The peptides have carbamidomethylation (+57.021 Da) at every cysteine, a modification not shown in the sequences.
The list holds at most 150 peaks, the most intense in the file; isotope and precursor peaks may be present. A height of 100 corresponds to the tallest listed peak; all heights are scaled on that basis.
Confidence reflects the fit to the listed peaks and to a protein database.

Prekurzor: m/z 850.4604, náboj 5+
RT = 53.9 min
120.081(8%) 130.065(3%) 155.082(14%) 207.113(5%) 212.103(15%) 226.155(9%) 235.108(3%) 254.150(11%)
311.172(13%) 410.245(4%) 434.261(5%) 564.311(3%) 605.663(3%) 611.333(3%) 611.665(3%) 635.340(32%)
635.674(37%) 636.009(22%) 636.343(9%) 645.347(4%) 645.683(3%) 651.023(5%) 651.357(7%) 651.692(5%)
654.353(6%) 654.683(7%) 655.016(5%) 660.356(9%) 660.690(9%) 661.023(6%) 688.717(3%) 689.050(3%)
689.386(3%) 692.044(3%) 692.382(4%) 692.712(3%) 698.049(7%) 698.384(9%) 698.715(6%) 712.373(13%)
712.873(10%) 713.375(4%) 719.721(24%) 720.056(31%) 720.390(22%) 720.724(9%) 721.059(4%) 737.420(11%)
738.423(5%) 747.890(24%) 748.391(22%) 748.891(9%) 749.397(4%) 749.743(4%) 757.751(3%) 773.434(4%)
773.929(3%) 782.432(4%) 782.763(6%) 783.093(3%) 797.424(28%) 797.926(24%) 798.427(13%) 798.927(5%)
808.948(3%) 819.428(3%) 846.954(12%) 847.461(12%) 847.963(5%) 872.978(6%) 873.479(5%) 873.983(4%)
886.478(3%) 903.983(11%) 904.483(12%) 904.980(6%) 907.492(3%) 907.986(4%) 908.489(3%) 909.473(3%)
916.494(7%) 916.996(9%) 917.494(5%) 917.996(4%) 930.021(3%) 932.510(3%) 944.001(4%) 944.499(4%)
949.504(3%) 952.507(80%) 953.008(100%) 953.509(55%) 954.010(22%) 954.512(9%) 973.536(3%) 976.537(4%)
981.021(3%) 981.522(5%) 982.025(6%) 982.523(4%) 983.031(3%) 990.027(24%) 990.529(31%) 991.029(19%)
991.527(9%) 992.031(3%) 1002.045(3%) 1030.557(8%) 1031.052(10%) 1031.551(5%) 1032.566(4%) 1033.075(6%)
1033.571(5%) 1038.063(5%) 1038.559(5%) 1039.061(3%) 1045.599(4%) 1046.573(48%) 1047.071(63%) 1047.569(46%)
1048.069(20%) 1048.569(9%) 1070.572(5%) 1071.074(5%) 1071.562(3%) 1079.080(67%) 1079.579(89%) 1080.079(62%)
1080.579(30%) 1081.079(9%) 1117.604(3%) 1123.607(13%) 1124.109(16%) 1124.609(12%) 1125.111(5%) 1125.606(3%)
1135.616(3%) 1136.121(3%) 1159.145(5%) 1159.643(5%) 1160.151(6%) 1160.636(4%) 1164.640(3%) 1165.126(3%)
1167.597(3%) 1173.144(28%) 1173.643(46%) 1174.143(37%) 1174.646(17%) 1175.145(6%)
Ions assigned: y18++ isotope (953.008), y21++ isotope (1079.579), y18++ (952.507), y21++ (1079.080), b16++ isotope (1047.071), y21++ 2nd isotope (1080.079), y18++ 2nd isotope (953.509), b16++ (1046.573), b19++ isotope (1173.643), b16++ 2nd isotope (1047.569), b19++ 2nd isotope (1174.143), y18+++ isotope (635.674), y18+++ (635.340), y21+++ isotope (720.056), b15++ isotope (990.529), y21++ 3rd isotope (1080.579), y15++ (797.424), b19++ (1173.144), y15++ isotope (797.926), y21+++ (719.721), y14++ (747.890), b15++ (990.027), y18+++ 2nd isotope (636.009), y21+++ 2nd isotope (720.390), y18++ 3rd isotope (954.010), y14++ isotope (748.391), b16++ 3rd isotope (1048.069), b15++ 2nd isotope (991.029), b19++ 3rd isotope (1174.646), b18++ isotope (1124.109), int PN (212.103), int PG (155.082), int VPN (311.172), y13++ (712.373), y15++ 2nd isotope (798.427), b18++ (1123.607), y16++ (846.954), y16++ isotope (847.461), b18++ 2nd isotope (1124.609), y17++ isotope (904.483), int PGV (254.150), y7 (737.420), y17++ (903.983), y13++ isotope (712.873), y20++ isotope (1031.052), b16+++ isotope (698.384), y21+++ 3rd isotope (720.724), b14++ isotope (916.996), b15+++ isotope (660.690), y14++ 2nd isotope (748.891), b15+++ (660.356), y18+++ 3rd isotope (636.343), b15++ 3rd isotope (991.527), y20++ (1030.557), Imm-F (120.081), b16+++ (698.049), b14++ (916.494), b16+++ 2nd isotope (698.715), b19+++ isotope (782.763), b13++ (872.978), b15-NH3++ isotope (982.025), b15+++ 2nd isotope (661.023), y17++ 2nd isotope (904.980), y20++ 2nd isotope (1031.551), b15-NH3++ (981.522), y16++ 2nd isotope (847.963), y21-NH3++ isotope (1071.074), b13++ isotope (873.479), b18++ 3rd isotope (1125.111), y21-NH3++ (1070.572), b14++ 2nd isotope (917.494), y15++ 3rd isotope (798.927), a2 (207.113), y4 (434.261), b16-NH3++ (1038.063), y7 isotope (738.423), b16-NH3++ isotope (1038.559), b15-NH3++ 2nd isotope (982.523), b13++ 2nd isotope (873.983), b11++ (773.434), y18-NH3++ isotope (944.499), b8 (1045.599), b14-H2O++ isotope (907.986), y18-NH3++ (944.001), y13++ 2nd isotope (713.375), b14++ 3rd isotope (917.996), y14++ 3rd isotope (749.397), b19+++ (782.432), b19-NH3++ (1164.640), b14-H2O++ (907.492), b12++ (808.948), b15-NH3++ 3rd isotope (983.031), b14+++ isotope (611.665), b19+++ 2nd isotope (783.093), y22++ isotope (1136.121), b14+++ (611.333), y22++ (1135.616), b16-NH3++ 2nd isotope (1039.061), y9 (949.504), b7 (932.510), b11++ isotope (773.929), y19++ (1002.045), b15-H2O++ (981.021), b2 (235.108), b6 (819.428), b14-H2O++ 2nd isotope (908.489)
ID: SFYRHKLLKWWAQSFLPGVPNVVAGFRNPDGFVSSLK (prob. 0.99)
Modified residues: none; Elemental formula: C203H299N53O48; Calculated mass: 4247.2585 Da; Matched intensity: 90%; Backbone bonds with an ion: 21 of 36; Protein match: Decapping and exoribonuclease protein (DXO, O77932); Taxon: Homo sapiens; Measured neutral mass: 4247.266 Da

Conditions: Sample: Homo sapiens. Digestion protease: trypsin. The fragments were produced by HCD.